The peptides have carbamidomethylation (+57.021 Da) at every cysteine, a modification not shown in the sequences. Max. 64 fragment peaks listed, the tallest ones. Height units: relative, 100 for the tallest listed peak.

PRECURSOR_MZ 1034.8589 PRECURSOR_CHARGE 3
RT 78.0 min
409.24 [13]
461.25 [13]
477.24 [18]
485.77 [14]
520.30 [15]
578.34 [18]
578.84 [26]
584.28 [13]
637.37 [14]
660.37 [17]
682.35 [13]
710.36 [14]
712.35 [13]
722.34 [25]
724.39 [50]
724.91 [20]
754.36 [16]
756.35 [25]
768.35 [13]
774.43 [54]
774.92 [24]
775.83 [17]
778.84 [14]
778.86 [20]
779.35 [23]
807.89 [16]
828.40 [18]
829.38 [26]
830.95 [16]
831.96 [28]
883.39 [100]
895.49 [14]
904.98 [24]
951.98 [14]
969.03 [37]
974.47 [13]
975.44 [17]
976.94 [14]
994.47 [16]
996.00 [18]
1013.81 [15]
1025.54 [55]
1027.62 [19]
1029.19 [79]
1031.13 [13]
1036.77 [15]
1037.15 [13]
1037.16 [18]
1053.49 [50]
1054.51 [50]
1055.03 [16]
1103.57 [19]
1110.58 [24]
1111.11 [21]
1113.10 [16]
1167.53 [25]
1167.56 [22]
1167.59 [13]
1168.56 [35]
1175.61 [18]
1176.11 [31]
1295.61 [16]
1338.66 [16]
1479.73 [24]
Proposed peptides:
1) LFDTKPLIVQYEVNFQNGIECGGAYVK [fairly confident, 90%]
Error: +0.5 ppm
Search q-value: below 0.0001
Fragment assignments:
y3 409.24
y7 754.36
y8 883.39
y10 1053.49
y11 1167.56
y11^2 584.28
y12 1295.61
y14^2 778.86
y15^2 828.40
b4 477.24
b9 1027.62
b10^2 578.34
b12^2 724.39
b14^2 830.95
b17^2 1025.54
b19^2 1110.58
b15-18^2 895.49
b24-18^2 1338.66
prec-17^3 1029.19
b10^2 13C 578.84
y14^2 13C 779.35

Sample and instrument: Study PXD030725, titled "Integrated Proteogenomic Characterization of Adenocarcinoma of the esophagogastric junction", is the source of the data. The biological material was derived from Homo sapiens. Conditions of this sample: material: esophagogastric junction tissue. The peptides result from digestion with trypsin. Acquisition instrument: autoflex.